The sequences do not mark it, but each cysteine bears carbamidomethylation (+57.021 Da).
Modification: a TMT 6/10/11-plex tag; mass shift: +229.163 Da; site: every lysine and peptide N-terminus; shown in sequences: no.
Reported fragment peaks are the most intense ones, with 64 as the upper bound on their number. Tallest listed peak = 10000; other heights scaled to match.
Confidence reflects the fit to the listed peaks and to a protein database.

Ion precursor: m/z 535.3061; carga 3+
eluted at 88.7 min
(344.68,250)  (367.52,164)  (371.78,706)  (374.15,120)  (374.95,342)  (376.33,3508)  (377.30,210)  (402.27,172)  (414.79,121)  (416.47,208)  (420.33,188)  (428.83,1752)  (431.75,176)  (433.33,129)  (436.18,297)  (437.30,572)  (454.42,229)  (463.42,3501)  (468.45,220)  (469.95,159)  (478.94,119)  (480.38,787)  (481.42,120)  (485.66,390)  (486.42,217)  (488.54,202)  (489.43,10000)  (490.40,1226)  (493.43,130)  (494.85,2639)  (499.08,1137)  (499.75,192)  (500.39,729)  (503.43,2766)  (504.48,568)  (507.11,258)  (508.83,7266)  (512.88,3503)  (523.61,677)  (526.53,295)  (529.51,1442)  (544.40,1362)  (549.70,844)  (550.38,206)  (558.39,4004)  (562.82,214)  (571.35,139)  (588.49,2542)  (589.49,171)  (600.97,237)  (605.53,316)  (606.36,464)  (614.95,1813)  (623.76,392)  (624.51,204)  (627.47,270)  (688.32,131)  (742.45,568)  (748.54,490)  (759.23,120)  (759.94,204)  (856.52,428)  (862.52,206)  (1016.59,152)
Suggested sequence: LHFDNCVLK
Confidence: firm, 99%
PTMs: only the fixed ones
Molecular formula: C67[13C]8H120N16[15N]2O18S
Explained intensity: 62%
Bond coverage: 7 of 8
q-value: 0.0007
From protein: ATPase family AAA domain-containing protein 3B (ATAD3B, Q5T9A4)
Residues: 487-495
Fragment ions: 489.43 y2+, 508.83 b6++, 558.39 b7++, 376.33 y1+, 588.49 y3+, 614.95 b8++, 428.83 b5++, 529.51 p-H2O+++, 490.40 y2+ iso1, 549.70 b7-H2O++ or b7-NH3++, 480.38 b2+, 371.78 b4++, 742.45 b4+, 748.54 y4+, 856.52 b5+, 374.95 y4++, 627.47 b3+, 562.82 y7++, 377.30 y1+ iso1, 862.52 y5+, 589.49 y3+ iso1, 481.42 b2+ iso1

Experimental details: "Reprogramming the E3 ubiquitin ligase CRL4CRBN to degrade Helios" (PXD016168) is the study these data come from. The sample derives from Homo sapiens. Sample details: run type: fraction series; strain: Jurkat; material: cells; health: T-cell acute lymphoblastic leukemia cell line; time: 4 hours; tmt channels: vehicle (DMSO) x3, ALV1 1 µM, ALV2 1 µM; fraction: 16. Protease: trypsin. Tandem mass spectra were obtained on Orbitrap Fusion Lumos by means of CID fragmentation. Fragment masses are of low resolution, good to about 0.5 m/z.